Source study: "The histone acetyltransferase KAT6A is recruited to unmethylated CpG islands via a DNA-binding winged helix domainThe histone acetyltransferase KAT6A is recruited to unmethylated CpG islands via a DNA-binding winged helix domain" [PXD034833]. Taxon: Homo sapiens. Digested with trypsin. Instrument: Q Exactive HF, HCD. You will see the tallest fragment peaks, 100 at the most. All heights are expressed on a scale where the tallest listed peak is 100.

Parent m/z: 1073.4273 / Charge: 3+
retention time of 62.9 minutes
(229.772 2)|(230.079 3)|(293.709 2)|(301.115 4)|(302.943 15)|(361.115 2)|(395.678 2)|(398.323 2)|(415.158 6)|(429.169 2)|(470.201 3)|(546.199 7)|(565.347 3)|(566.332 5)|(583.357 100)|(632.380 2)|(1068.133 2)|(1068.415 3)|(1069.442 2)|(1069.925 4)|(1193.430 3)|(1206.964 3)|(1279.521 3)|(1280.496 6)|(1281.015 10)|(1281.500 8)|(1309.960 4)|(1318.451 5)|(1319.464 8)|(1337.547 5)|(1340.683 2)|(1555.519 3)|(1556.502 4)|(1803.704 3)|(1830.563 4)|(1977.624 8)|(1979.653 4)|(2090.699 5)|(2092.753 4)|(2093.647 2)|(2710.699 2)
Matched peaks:
mz,ion
583.357,y5
1069.442,y17++
1206.964,y19++
1280.496,y20++
301.115,b3
415.158,b4
546.199,b5
1803.704,b15
565.347,y5-H2O
566.332,y5-NH3
1309.960,b21-NH3++
230.079,internal DN
Match: NADNMLFC(cam)DSC(cam)DRGFHMEC(cam)C(cam)DPPLTR
Reliability: 90%
Mods: carbamidomethylation on C8, carbamidomethylation on C11, carbamidomethylation on C19 and carbamidomethylation on C20; Molecular formula: C129H196N40O45S6; Monoisotopic mass: 3217.2603 Da; Share of listed intensity explained: 54%; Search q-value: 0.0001; Organism: Homo sapiens; Neutral mass: 3217.260 Da